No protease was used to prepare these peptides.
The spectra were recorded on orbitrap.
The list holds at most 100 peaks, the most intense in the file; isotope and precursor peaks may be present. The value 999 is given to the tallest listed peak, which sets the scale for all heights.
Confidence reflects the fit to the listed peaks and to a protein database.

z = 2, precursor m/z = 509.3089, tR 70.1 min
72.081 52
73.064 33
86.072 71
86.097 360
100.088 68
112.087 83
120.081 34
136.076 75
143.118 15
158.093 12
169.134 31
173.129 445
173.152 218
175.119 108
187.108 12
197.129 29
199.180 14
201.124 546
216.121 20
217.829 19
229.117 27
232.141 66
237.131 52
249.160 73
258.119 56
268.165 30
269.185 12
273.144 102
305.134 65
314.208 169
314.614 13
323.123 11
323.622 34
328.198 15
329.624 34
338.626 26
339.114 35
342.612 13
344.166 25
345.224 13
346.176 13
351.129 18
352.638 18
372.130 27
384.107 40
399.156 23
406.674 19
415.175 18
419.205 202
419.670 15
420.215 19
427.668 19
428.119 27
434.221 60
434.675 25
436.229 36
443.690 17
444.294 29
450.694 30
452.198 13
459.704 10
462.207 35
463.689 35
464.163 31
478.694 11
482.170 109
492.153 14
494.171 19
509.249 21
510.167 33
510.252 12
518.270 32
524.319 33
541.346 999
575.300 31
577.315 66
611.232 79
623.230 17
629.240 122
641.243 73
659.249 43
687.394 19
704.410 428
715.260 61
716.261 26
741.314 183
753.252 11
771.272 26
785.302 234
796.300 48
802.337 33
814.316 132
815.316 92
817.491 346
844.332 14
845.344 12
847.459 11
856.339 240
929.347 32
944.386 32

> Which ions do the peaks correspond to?
y1 (175.119), y3 (345.224), y4 (444.294), y5 (541.346), y6 (704.410), y7 (817.491), b2 (201.124), b3 (314.208), y1-NH3 (158.093), y3-NH3 (328.198), y5-NH3 (524.319), a2 (173.129), int PV-CO (169.134), int PV (197.129), int PVA (268.165), imm(V) (72.081), imm(L/I) (86.097), imm(R-NH3) (112.087), imm(Y) (136.076)

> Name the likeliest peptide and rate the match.
  SLLYPVAVR	almost certain

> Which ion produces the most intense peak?
You are looking at y5 at m/z 541.346, which corresponds to the last 5 residues (PVAVR), charge 1+.

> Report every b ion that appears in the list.
b2 and b3.

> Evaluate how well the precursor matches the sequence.
The error is +1.4 ppm, given a calculated m/z of 509.3082.

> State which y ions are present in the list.
y1, y3, y4, y5, y6 and y7.